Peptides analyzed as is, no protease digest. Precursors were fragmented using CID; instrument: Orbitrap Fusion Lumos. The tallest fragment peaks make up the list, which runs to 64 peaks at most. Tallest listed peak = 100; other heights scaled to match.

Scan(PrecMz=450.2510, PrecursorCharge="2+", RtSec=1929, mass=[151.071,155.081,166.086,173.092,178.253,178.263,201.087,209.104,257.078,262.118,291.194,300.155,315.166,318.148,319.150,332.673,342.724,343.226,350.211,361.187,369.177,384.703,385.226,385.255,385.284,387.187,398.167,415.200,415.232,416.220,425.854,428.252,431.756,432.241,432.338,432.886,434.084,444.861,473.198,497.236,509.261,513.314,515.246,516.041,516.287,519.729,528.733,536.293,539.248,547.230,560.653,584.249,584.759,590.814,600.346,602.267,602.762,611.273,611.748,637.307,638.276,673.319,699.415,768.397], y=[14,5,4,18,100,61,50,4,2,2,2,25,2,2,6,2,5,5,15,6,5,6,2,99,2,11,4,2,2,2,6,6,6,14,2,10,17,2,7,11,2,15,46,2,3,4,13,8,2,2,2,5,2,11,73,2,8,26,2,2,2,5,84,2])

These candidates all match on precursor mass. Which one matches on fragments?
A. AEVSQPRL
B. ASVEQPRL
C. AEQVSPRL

The peptide is AEVSQPRL (A).

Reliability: 99%
Assignments:
385.255  y3
513.314  y4
600.346  y5
699.415  y6
350.211  y6^2+
201.087  b2
300.155  b3
387.187  b4
515.246  b5
768.397  b7
384.703  b7^2+
369.177  b4-H2O
497.236  b5-H2O
173.092  a2
315.166  int VSQ